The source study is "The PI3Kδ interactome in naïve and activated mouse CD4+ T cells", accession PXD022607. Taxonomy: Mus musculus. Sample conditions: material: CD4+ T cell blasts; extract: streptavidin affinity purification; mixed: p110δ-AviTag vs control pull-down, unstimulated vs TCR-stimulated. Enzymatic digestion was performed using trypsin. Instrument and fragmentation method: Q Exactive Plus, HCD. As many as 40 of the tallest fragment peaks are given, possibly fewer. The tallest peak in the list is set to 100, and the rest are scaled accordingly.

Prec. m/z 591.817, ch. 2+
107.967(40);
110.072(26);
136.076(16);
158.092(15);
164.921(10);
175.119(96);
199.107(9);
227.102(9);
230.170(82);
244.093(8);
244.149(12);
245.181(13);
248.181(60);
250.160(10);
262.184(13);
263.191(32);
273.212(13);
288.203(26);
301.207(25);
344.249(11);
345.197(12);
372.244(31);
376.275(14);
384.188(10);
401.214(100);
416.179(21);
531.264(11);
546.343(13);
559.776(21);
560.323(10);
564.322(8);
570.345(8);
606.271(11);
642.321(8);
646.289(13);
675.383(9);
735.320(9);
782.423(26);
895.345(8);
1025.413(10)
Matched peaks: [(175.119, "y1"), (401.214, "y3"), (301.207, "b1"), (372.244, "b2"), (570.345, "b4"), (782.423, "b6"), (158.092, "y1-NH3"), (384.188, "y3-NH3"), (273.212, "a1"), (344.249, "a2"), (230.170, "intact tag")]
First choice: [+229.1629]-AAPTPDPER
Reliability: very high
Modifications: a TMT 6/10/11-plex tag on the N-terminus; Calculated monoisotopic mass: 1181.6243 Da; Share of listed intensity explained: 47%; Observed mass: 1181.619 Da